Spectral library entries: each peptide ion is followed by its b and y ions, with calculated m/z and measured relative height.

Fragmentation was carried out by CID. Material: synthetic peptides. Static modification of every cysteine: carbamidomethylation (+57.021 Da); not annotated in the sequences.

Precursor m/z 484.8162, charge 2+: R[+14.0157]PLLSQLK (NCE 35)
147.113:12.0 <y1+>
260.197:20.0 <y2+>
268.177:6.0 <b2+>
291.192:5.0 <b5++>
355.221:8.0 <b6++>
381.261:7.0 <b3+>
388.255:2.0 <y3+>
399.758:7.0 <y7++>
411.763:13.0 <b7++>
475.287:62.0 <y4+>
494.345:17.0 <b4+>
581.377:12.0 <b5+>
588.372:3.0 <y5+>
701.456:3.0 <y6+>
709.436:90.0 <b6+>
798.508:14.0 <y7+>
822.520:100.0 <b7+>

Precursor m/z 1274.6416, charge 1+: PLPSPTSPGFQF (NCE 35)
593.329:1.0 <b6+>
595.287:42.0 <y5+>
680.361:8.0 <b7+>
682.320:14.0 <y6+>
880.420:41.0 <y8+>
967.452:3.0 <y9+>
981.504:9.0 <b10+>
1064.505:100.0 <y10+>
1109.563:21.0 <b11+>
1177.589:5.0 <y11+>

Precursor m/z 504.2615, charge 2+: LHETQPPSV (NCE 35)
251.150:2.0 <b2+>
302.171:4.0 <y3+>
399.224:100.0 <y4+>
402.206:6.0 <b7++>
445.722:20.0 <b8++>
447.719:1.0 <y8++>
481.241:5.0 <b4+>
609.299:95.0 <b5+>
706.352:5.0 <b6+>
890.437:2.0 <b8+>

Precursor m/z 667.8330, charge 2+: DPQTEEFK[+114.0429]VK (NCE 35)
213.087:1.0 <b2+>
246.181:3.0 <y2+>
341.146:3.0 <b3+>
442.193:5.0 <b4+>
488.319:10.0 <y3+>
545.246:1.0 <b8++>
561.793:6.0 <y8++>
571.236:4.0 <b5+>
610.320:100.0 <y9++>
635.388:14.0 <y4+>
700.278:6.0 <b6+>
764.430:16.0 <y5+>
847.347:6.0 <b7+>
893.473:18.0 <y6+>
994.520:23.0 <y7+>
1089.485:4.0 <b8+>
1122.579:3.0 <y8+>
1188.553:7.0 <b9+>

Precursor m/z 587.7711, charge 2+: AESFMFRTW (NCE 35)
201.087:22.2 <b2+>
205.097:16.7 <y1+>
288.119:15.3 <b3+>
306.145:30.6 <y2+>
435.187:8.3 <b4+>
444.215:2.8 <y6++>
462.246:48.6 <y3+>
485.726:9.7 <b8++>
487.731:25.0 <y7++>
552.253:4.2 <y8++>
566.228:31.9 <b5+>
609.314:100.0 <y4+>
713.296:13.9 <b6+>
740.355:75.0 <y5+>
869.397:44.4 <b7+>
887.423:25.0 <y6+>
970.445:36.1 <b8+>
974.455:73.6 <y7+>

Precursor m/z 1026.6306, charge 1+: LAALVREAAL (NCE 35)
369.250:3.0 <b4+>
468.318:3.0 <b5+>
559.320:6.0 <y5+>
624.419:19.0 <b6+>
658.388:3.0 <y6+>
753.462:15.0 <b7+>
771.472:3.0 <y7+>
824.499:16.0 <b8+>
842.509:9.0 <y8+>
895.536:35.0 <b9+>
913.547:100.0 <y9+>

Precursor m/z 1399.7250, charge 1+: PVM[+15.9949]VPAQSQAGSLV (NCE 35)
443.232:3.0 <b4+>
540.285:2.0 <b5+>
574.320:2.0 <y6+>
611.322:6.0 <b6+>
661.352:2.0 <y7+>
739.381:22.0 <b7+>
789.410:6.0 <y8+>
826.413:13.0 <b8+>
954.471:27.0 <b9+>
957.500:100.0 <y10+>
1025.508:31.0 <b10+>
1056.568:16.0 <y11+>
1082.530:9.0 <b11+>
1169.562:21.0 <b12+>
1203.604:7.0 <y12+>
1282.646:73.0 <b13+>

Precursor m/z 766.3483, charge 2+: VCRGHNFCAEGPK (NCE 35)
244.166:7.0 <y2+>
260.106:2.0 <b2+>
301.187:51.0 <y3+>
416.207:10.0 <b3+>
430.230:12.0 <y4+>
436.203:2.0 <b7++>
473.229:5.0 <b4+>
501.267:15.0 <y5+>
516.219:3.0 <b8++>
551.737:8.0 <b9++>
558.748:2.0 <y10++>
610.288:23.0 <b5+>
616.258:6.0 <b10++>
636.799:10.0 <y11++>
644.769:25.0 <b11++>
661.297:20.0 <y6+>
693.296:9.0 <b12++>
716.814:9.0 <y12++>
724.331:17.0 <b6+>
808.366:20.0 <y7+>
871.399:17.0 <b7+>
922.409:20.0 <y8+>
1031.430:9.0 <b8+>
1059.468:6.0 <y9+>
1102.467:22.0 <b9+>
1116.489:23.0 <y10+>
1231.510:100.0 <b10+>
1272.590:2.0 <y11+>
1288.531:32.0 <b11+>

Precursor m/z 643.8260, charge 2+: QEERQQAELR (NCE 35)
288.203:20.0 <y2+>
450.754:25.0 <y7++>
488.283:10.0 <y4+>
515.275:100.0 <y8++>
579.797:10.0 <y9++>
616.341:25.0 <y5+>
999.449:20.0 <b8+>
1112.533:10.0 <b9+>